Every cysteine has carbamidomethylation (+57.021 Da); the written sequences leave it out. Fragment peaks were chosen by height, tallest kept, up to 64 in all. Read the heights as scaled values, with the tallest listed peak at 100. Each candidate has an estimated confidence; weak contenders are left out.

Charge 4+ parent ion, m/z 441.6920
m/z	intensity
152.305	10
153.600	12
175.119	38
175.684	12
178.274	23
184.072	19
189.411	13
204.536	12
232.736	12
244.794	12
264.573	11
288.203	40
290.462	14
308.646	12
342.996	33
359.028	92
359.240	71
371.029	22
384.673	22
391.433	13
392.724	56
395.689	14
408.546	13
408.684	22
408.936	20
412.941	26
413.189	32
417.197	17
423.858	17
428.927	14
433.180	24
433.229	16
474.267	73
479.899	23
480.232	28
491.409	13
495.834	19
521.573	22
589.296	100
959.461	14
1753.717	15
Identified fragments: no ion series assigned
Call: no confident match
Neutral mass: 1762.739 Da

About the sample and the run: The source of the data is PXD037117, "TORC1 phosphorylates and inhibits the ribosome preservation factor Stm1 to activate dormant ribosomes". The study covers Saccharomyces cerevisiae and Homo sapiens. Cells lysed in guanidine HCl, reduced, alkylated with chloroacetamide, trypsin digested, C18 desalted, Fe(III)-IMAC phosphopeptide enrichment; EASY-nLC 1200 C18 nanoLC, Orbitrap Fusion Lumos DDA with HCD and Orbitrap MS2. Mass spectrometer: Orbitrap Fusion Lumos.